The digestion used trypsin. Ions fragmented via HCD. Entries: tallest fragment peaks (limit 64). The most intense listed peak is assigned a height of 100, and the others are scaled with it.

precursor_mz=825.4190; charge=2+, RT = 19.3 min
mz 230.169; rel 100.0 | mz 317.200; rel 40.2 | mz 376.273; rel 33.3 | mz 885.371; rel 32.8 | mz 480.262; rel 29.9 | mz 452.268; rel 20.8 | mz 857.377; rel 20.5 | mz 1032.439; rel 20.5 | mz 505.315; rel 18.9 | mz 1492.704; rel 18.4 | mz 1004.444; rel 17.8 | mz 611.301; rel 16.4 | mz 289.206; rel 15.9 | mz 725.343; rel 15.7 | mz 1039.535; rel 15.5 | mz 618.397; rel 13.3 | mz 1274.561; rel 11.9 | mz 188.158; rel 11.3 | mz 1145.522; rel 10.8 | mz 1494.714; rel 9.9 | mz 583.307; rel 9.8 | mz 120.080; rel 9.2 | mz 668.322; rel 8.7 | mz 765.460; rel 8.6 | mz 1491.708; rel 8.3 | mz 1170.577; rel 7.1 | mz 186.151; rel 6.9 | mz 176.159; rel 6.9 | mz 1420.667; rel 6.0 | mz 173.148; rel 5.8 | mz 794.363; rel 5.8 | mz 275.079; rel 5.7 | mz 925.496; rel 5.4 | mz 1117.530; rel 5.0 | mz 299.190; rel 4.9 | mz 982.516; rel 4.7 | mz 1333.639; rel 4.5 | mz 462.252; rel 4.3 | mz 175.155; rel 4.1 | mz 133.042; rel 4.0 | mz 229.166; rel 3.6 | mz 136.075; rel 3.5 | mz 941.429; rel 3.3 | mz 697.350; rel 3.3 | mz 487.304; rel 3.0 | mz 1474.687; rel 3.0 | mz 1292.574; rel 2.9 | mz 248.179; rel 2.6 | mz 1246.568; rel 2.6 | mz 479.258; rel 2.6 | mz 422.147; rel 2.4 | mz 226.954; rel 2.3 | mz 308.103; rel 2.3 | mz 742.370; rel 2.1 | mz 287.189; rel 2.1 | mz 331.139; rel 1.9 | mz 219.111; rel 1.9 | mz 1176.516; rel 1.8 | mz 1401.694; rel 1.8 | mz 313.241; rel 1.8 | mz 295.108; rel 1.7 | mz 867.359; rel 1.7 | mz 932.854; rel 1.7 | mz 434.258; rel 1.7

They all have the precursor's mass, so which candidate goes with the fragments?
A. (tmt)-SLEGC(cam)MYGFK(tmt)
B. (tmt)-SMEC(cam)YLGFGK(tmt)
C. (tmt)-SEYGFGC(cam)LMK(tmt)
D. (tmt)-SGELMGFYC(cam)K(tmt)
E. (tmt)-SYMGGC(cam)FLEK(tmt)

E - (tmt)-SYMGGC(cam)FLEK(tmt). The number of matched b and y ions is 4 for A, 4 for B, 4 for C, 4 for D and 18 for E.

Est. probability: 0.99
Assignments:
  120.080 F immonium
  133.042 C(cam) immonium
  136.075 Y immonium
  230.169 intact tag
  275.079 GGC(cam) internal
  289.206 a1
  295.108 YM internal
  308.103 C(cam)F internal
  317.200 b1
  376.273 y1
  422.147 GGC(cam)F internal
  452.268 a2
  462.252 b2-H2O
  480.262 b2
  487.304 y2-H2O
  505.315 y2
  583.307 a3
  611.301 b3
  618.397 y3
  668.322 b4
  697.350 a5
  725.343 b5
  765.460 y4
  857.377 a6
  867.359 b6-H2O
  885.371 b6
  925.496 y5
  982.516 y6
  1004.444 a7
  1032.439 b7
  1039.535 y7
  1117.530 a8
  1145.522 b8
  1170.577 y8
  1246.568 a9
  1274.561 b9
  1333.639 y9